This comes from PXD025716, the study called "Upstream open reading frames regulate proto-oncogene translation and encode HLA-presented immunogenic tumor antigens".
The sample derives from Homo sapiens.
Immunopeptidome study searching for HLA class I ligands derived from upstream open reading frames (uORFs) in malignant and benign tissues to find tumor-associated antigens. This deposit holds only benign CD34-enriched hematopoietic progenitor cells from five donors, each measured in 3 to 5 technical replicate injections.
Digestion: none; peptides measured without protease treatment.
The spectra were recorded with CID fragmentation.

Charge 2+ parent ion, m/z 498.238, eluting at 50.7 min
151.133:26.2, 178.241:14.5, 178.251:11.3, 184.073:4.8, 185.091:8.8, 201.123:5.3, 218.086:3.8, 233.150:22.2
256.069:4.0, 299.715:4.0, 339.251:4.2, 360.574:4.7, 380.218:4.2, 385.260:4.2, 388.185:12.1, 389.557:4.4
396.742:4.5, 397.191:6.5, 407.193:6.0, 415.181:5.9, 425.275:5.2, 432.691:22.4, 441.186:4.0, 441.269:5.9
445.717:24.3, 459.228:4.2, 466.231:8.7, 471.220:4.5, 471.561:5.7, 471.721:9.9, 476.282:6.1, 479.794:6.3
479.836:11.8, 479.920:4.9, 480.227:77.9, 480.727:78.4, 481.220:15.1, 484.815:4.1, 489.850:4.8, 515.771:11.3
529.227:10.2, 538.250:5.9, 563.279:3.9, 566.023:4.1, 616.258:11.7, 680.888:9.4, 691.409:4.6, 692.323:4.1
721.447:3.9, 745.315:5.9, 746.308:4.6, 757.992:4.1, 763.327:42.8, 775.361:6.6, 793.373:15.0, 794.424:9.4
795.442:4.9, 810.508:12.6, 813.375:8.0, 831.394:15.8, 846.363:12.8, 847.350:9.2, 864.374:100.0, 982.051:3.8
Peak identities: 233.150 -> y2 | 380.218 -> y3 | 185.091 -> b2 | 415.181 -> b4 | 529.227 -> b5 | 616.258 -> b6 | 763.327 -> b7 | 864.374 -> b8 | 563.279 -> y5-H2O | 692.323 -> y6-H2O | 793.373 -> y7-H2O | 745.315 -> b7-H2O | 846.363 -> b8-H2O | 847.350 -> b8-NH3
First choice: SPTENSFTL (firm)
Chemical formula: C43H66N10O17
Share of listed intensity explained: 32%
Bond coverage: 6 of 8
Source protein: Ribonucleoside-diphosphate reductase subunit M2 (RRM2, P31350)
Location: 377-385
Taxon: Homo sapiens
Observed mass: 994.461 Da
Order not fixed by the main ion series: S1-P2, T3-E4